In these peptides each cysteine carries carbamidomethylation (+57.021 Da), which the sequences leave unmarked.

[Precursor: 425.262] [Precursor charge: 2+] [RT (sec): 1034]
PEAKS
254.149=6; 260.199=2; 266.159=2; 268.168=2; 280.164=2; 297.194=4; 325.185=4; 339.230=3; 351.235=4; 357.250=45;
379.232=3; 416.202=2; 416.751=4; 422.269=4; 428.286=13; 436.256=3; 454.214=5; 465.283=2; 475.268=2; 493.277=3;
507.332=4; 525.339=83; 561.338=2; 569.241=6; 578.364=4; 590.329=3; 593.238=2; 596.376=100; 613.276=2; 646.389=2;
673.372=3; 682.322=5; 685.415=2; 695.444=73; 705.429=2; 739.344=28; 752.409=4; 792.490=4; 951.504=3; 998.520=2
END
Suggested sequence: GPVAPAPIK
Posterior probability: 99%
Also possible: none in contention
Elemental formula: C40H68N10O10; Calculated mass: 848.5120 Da; Cleavages seen: 7 of 8; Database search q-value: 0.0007; Protein match: Microtubule-associated protein 6 (Map6, Q7TSJ2); Position in protein: 654-662; Species: Mus musculus; Precursor neutral mass: 848.509 Da; Residues the ladder does not order: I8-K9
Peaks accounted for: [(260.199, "y2"), (357.250, "y3"), (428.286, "y4"), (525.339, "y5"), (596.376, "y6"), (695.444, "y7"), (792.490, "y8"), (254.149, "b3"), (325.185, "b4"), (493.277, "b6"), (590.329, "b7"), (475.268, "b6-H2O"), (297.194, "a4"), (465.283, "a6"), (416.751, "precursor-NH3++"), (379.232, "internal PAPI"), (436.256, "internal PVAPA")]

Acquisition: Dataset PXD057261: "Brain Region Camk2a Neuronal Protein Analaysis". The sample is from Mus musculus. Experimental condition: extract: BONCAT-labelled protein enrichment (DBCO beads). Proteins were digested with trypsin. Source instrument: timsTOF Pro.